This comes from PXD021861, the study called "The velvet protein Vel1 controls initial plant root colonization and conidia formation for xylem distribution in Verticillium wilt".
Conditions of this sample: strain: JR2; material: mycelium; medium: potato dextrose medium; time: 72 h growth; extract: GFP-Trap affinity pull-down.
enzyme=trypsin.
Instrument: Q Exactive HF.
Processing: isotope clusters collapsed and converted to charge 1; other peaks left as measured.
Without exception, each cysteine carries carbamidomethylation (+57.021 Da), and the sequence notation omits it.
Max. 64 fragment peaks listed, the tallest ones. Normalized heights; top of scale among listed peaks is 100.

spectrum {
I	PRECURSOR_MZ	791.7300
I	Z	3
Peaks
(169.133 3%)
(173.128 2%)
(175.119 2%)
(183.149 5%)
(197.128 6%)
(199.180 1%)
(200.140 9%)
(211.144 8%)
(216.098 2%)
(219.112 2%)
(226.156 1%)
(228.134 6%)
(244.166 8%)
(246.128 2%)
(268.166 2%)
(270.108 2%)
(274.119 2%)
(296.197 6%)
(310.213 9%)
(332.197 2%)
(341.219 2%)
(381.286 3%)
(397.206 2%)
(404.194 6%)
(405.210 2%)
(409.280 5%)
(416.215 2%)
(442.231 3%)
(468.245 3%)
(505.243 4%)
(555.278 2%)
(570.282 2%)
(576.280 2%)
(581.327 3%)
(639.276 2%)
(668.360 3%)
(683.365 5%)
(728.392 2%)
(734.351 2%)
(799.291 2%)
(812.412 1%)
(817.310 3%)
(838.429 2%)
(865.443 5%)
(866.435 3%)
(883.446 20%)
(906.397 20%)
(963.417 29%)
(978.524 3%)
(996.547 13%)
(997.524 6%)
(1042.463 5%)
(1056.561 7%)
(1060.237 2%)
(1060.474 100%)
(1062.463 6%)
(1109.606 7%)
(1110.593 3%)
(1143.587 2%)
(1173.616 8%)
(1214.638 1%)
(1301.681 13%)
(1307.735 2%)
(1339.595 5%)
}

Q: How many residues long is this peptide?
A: It contains 24 residues.

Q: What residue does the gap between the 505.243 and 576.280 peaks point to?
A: Taking the difference yields 71.037, in agreement with alanine (A), residue mass 71.037.

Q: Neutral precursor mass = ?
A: It is 2372.168 Da, since (m/z − 1.00728) × 3 gives that value.

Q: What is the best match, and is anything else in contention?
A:
* LSQSPAVEAIFAVPGN[+0.9840]GGTATCPK	0.95

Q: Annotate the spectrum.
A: y2 at 244.166 | y3 at 404.194 | y4 at 505.243 | y5 at 576.280 | y7 at 734.351 | y9 at 906.397 | y10 at 963.417 | y11 at 1060.474 | b4 at 416.215 | b7 at 683.365 | b8 at 812.412 | b9 at 883.446 | b10 at 996.547 | b11 at 1143.587 | b12 at 1214.638 | y2-H2O at 226.156 | y11-H2O at 1042.463 | b9-H2O at 865.443 | b9-NH3 at 866.435 | b10-H2O at 978.524 | a2 at 173.128 | internal-VP-CO at 169.133 | internal-VP at 197.128 | internal-SQ at 216.098 | internal-FA at 219.112 | internal-PAV at 268.166 | internal-PGN[+0.9840] at 270.108 | internal-AIF at 332.197 | internal-PAVE at 397.206 | internal-PAVEA at 468.245 | internal-PAVEAI at 581.327

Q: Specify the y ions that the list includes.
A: y2, y3, y4, y5, y7, y9, y10 and y11.